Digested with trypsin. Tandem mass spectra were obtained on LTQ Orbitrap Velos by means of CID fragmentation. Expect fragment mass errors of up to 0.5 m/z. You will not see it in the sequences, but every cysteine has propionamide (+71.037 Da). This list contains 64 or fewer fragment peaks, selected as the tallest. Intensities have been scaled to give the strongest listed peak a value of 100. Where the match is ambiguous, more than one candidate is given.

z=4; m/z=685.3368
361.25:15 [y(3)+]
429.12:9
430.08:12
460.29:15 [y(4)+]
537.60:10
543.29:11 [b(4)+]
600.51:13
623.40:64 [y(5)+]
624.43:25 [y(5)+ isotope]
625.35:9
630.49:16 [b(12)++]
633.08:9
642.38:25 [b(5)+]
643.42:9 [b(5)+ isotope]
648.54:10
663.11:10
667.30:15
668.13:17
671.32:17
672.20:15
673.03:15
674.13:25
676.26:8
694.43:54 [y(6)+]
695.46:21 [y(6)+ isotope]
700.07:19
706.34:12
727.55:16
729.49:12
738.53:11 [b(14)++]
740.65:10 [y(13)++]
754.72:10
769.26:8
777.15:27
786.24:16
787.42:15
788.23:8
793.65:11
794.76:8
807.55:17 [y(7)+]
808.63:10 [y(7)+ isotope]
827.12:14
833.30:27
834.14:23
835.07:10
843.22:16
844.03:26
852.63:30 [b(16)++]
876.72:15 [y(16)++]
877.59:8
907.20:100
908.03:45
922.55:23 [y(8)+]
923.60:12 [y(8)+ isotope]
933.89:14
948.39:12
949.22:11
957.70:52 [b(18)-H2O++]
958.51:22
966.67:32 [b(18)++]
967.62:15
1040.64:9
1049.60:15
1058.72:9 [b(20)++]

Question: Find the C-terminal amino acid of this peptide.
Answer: K (lysine).

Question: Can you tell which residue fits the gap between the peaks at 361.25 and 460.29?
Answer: gap=99.04; residue=valine (V); residue mass=99.07

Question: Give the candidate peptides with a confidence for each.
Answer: NWNQVGSSNSNATDIDLDLAYVTLK
ID confidence: 99%

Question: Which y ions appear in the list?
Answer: y3, y4, y5, y6, y7, y8, y13 and y16.

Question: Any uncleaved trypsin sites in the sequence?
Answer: It has none.

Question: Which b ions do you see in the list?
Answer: b4, b5, b12, b14, b16, b18 and b20.